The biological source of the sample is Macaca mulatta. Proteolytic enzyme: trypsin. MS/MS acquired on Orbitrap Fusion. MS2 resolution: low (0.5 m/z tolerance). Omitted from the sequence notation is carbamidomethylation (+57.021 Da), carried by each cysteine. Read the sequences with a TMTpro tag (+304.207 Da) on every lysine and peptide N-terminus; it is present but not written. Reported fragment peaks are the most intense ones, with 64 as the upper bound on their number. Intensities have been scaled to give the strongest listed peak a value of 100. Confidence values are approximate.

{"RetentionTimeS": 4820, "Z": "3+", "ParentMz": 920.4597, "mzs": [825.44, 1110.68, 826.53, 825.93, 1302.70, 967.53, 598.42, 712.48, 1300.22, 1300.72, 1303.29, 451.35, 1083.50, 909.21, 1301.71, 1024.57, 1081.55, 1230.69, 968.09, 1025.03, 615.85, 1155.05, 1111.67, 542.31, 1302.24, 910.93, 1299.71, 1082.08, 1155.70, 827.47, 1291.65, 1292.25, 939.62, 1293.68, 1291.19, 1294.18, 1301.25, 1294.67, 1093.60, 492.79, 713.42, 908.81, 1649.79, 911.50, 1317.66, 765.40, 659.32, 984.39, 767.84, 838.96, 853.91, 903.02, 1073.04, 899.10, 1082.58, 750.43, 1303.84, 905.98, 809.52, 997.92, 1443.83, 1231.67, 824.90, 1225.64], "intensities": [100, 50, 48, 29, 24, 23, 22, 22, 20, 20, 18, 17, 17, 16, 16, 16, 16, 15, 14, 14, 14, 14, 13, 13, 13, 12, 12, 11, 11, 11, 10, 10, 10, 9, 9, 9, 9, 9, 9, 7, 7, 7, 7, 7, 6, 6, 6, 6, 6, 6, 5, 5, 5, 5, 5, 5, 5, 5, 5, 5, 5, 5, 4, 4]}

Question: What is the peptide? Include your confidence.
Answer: RCESFVFSGCDGNLNNFK
Confidence: 0.99

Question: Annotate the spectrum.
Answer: {"b11++": 825.44, "y7+": 1110.68, "y4+": 826.53, "b14++ or b5-NH3+": 967.53, "y2+": 598.42, "y3+": 712.48, "b8-NH3+": 1300.72, "y1+": 451.35, "b6+": 1083.50, "b15++": 1024.57, "b16++": 1081.55, "b7+": 1230.69, "b7++": 615.85, "b17++": 1155.05, "y7+ 13C": 1111.67, "b6++": 542.31, "b13++": 910.93, "b8-H2O+": 1299.71, "y4+ 13C": 827.47, "y5+": 939.62, "y7-NH3+": 1093.60, "b5++": 492.79, "y3+ 13C": 713.42, "b11+": 1649.79, "b8+": 1317.66, "y11++": 765.40, "b8++": 659.32, "b5+": 984.39, "b10++": 767.84, "y12++": 838.96, "b12++": 853.91, "b3+": 750.43, "b7+ 13C": 1231.67, "y8+": 1225.64}